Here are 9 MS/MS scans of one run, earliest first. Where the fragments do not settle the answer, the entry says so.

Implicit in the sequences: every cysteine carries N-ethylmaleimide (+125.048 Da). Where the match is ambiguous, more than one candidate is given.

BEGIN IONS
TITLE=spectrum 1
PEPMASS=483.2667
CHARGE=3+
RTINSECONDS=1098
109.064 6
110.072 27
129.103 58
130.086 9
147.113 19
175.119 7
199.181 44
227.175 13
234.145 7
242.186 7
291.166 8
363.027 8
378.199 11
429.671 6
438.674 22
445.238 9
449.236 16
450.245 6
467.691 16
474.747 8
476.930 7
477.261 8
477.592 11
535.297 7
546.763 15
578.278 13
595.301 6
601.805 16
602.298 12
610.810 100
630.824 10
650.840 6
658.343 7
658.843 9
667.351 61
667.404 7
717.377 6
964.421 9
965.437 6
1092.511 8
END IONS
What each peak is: 147.113 -> y_1; 234.145 -> y_2; 291.166 -> y_3; 378.199 -> y_4; 449.236 -> y_5; 578.278 -> y_6; 964.421 -> y_9; 1092.511 -> y_10; 546.763 -> y_10^2; 610.810 -> y_11^2; 667.351 -> y_12^2; 445.238 -> y_12^3; 227.175 -> b_2; 242.186 -> b_4^2; 535.297 -> b_9^2; 650.840 -> b_12^2; 129.103 -> y_1-18; 130.086 -> y_1-17; 109.064 -> y_2-17^2; 601.805 -> y_11-18^2; 602.298 -> y_11-17^2; 658.343 -> y_12-18^2; 658.843 -> y_12-17^2; 199.181 -> a_2; 476.930 -> prec-18^3; 477.261 -> prec-17^3; 477.592 -> prec-17^3+i
Possible peptides:
1) ILKKEEQEASGSK as its M+1 isotope	near certain

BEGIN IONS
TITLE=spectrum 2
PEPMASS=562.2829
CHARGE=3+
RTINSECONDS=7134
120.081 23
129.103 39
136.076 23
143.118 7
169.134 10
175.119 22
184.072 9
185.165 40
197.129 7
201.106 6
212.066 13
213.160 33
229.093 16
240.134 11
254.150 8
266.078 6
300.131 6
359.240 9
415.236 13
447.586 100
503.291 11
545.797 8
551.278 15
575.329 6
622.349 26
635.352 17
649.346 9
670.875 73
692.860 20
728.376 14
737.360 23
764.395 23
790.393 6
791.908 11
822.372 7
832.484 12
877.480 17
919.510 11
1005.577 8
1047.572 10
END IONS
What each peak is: 175.119 -> y_1; 359.240 -> y_3; 635.352 -> y_5; 764.395 -> y_6; 877.480 -> y_7; 1005.577 -> y_8; 503.291 -> y_8^2; 649.346 -> y_10^2; 692.860 -> y_11^2; 728.376 -> y_12^2; 229.093 -> b_2; 300.131 -> b_3; 212.066 -> b_2-17; 120.081 -> Imm-F; 136.076 -> Imm-Y
Possible peptides:
1) NNASYEKIEFEAIR as its M+1 isotope	near certain

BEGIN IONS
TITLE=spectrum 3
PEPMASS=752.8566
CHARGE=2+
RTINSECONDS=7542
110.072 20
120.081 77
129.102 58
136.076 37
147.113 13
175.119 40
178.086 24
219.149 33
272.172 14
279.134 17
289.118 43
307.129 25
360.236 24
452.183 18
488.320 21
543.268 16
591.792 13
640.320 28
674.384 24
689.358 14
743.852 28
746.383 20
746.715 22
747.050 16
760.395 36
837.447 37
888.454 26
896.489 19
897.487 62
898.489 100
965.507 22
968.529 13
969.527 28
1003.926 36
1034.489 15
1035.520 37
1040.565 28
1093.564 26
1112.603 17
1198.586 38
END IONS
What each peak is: 175.119 -> y_1; 360.236 -> y_3; 689.358 -> y_6; 760.395 -> y_7; 888.454 -> y_8; 1035.520 -> y_9; 1198.586 -> y_10; 307.129 -> b_2; 289.118 -> b_2-18; 452.183 -> b_3-18; 178.086 -> a_1; 279.134 -> a_2; 743.852 -> prec-18^2; 120.081 -> Imm-F; 136.076 -> Imm-Y
Possible peptides:
1) (ac)-YTYFQADVDGKR	likely

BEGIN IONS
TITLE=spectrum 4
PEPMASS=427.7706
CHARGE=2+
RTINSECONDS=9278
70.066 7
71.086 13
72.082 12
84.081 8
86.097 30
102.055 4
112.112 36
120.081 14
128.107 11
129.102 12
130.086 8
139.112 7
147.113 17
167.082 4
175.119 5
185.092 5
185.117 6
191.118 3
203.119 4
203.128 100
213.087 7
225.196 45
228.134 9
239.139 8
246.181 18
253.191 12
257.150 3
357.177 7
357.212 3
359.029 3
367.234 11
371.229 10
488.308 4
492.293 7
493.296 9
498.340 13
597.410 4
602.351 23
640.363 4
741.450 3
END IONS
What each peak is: nothing assigned
Possible peptides: no confident match

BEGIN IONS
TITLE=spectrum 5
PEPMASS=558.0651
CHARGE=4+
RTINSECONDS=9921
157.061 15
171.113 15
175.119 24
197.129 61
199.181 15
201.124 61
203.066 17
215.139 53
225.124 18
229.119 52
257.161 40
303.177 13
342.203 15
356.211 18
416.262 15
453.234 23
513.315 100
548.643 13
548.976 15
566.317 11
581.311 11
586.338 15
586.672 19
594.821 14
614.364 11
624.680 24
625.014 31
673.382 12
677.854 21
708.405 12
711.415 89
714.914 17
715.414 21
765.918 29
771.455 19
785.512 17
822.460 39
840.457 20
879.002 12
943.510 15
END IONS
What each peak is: 175.119 -> y_1; 303.177 -> y_2; 416.262 -> y_3; 513.315 -> y_4; 257.161 -> y_4^2; 614.364 -> y_5; 711.415 -> y_6; 356.211 -> y_6^2; 840.457 -> y_7; 566.317 -> y_9^2; 594.821 -> y_10^2; 708.405 -> y_12^2; 765.918 -> y_13^2; 822.460 -> y_14^2; 548.643 -> y_14^3; 879.002 -> y_15^2; 586.338 -> y_15^3; 624.680 -> y_16^3; 225.124 -> b_2-18; 453.234 -> b_4-18; 215.139 -> a_2; 201.124 -> internal-ID-28; 229.119 -> internal-ID; 342.203 -> internal-IID; 548.976 -> y_14^3+i; 586.672 -> y_15^3+i; 625.014 -> y_16^3+i
Possible peptides:
1) EIIDIIDKVGYKEPTPIQR as its M+2 isotope	near certain

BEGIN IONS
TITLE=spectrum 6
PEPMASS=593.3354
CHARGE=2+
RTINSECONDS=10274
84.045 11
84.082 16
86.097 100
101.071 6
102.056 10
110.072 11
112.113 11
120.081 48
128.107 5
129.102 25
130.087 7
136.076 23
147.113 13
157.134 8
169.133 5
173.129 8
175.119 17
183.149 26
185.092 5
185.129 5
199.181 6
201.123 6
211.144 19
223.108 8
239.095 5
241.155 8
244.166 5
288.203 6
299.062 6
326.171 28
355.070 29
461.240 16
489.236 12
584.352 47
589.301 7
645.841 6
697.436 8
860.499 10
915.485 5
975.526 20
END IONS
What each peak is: 175.119 -> y_1; 584.352 -> y_5; 697.436 -> y_6; 860.499 -> y_7; 975.526 -> y_8; 211.144 -> b_2; 326.171 -> b_3; 489.236 -> b_4; 112.113 -> a_1; 183.149 -> a_2; 461.240 -> a_4; 157.134 -> internal-LA-28; 185.129 -> internal-LA; 84.045 -> Imm-Q-17; 86.097 -> Imm-L/I; 101.071 -> Imm-Q; 136.076 -> Imm-Y
Possible peptides:
1) (+26)-LADYIPQLAR	likely

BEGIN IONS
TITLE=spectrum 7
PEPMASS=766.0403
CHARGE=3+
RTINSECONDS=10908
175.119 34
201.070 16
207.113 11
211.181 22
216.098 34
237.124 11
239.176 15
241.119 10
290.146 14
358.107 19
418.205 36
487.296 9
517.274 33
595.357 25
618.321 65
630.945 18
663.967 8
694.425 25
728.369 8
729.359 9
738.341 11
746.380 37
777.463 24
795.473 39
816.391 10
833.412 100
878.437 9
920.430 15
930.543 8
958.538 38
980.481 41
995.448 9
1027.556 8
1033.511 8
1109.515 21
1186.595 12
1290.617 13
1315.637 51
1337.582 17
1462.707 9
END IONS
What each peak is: 175.119 -> y_1; 290.146 -> y_2; 418.205 -> y_3; 517.274 -> y_4; 618.321 -> y_5; 746.380 -> y_6; 833.412 -> y_7; 980.481 -> y_8; 1109.515 -> y_9; 1337.582 -> y_10; 595.357 -> b_5; 694.425 -> b_6; 795.473 -> b_7; 958.538 -> b_8; 1186.595 -> b_9; 1315.637 -> b_10; 1462.707 -> b_11; 728.369 -> y_6-18; 729.359 -> y_6-17; 816.391 -> y_7-17; 777.463 -> b_7-18; 930.543 -> a_8; 216.098 -> internal-SQ; 358.107 -> internal-CE
Possible peptides:
1) LRLPDVTYCEFSQTVQDR as its M+1 isotope	near certain

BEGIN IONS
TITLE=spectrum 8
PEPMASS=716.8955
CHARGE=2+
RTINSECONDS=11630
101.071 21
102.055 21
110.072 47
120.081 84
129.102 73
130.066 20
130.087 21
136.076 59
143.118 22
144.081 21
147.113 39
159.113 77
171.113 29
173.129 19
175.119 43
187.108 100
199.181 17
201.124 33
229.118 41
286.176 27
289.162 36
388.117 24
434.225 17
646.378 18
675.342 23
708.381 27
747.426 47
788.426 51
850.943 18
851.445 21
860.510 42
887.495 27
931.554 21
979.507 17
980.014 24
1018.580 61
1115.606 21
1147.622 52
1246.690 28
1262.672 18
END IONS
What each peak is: 175.119 -> y_1; 289.162 -> y_2; 675.342 -> y_6; 788.426 -> y_7; 887.495 -> y_8; 1115.606 -> y_10; 1262.672 -> y_11; 171.113 -> b_1; 143.118 -> a_1; 708.381 -> prec-17^2; 120.081 -> Imm-F
Possible peptides:
1) (ac)-KFDLVLSALDNR	very likely

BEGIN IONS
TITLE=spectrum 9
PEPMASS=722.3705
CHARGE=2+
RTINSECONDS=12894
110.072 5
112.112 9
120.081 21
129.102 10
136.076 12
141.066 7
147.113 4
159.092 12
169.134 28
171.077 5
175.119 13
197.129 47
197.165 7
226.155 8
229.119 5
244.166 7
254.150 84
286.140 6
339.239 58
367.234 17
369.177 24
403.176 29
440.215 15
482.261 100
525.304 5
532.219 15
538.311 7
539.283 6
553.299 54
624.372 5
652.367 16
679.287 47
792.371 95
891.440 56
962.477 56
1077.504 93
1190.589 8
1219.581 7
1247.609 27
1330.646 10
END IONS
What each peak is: 175.119 -> y_1; 403.176 -> y_2; 532.219 -> y_3; 679.287 -> y_4; 792.371 -> y_5; 891.440 -> y_6; 962.477 -> y_7; 1077.504 -> y_8; 1190.589 -> y_9; 1247.609 -> y_10; 197.129 -> b_2; 254.150 -> b_3; 367.234 -> b_4; 482.261 -> b_5; 553.299 -> b_6; 652.367 -> b_7; 112.112 -> a_1; 169.134 -> a_2; 226.155 -> a_3; 339.239 -> a_4; 525.304 -> a_6; 624.372 -> a_7; 229.119 -> internal-LD; 286.140 -> internal-GLD; 120.081 -> Imm-F
Possible peptides:
1) (+26)-LGGLDAVLFECR	very likely

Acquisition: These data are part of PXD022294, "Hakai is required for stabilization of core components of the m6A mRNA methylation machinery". In terms of species, the sample is from Drosophila melanogaster. The study asks how the E3 ubiquitin ligase Hakai contributes to the m6A mRNA methyltransferase complex in Drosophila S2R+ cells. Proteome analyses compared Hakai-depleted cells with lacZ dsRNA control cells using SILAC forward and reverse label swaps, and label-free proteomes were acquired for control knockdowns. Conditions of this sample: strain: S2R+; material: cells; genotype: control knockdown (lacZ dsRNA). Digestion of the proteins employed trypsin. Mass spectrometer: Q Exactive Plus. Fragmentation method: HCD.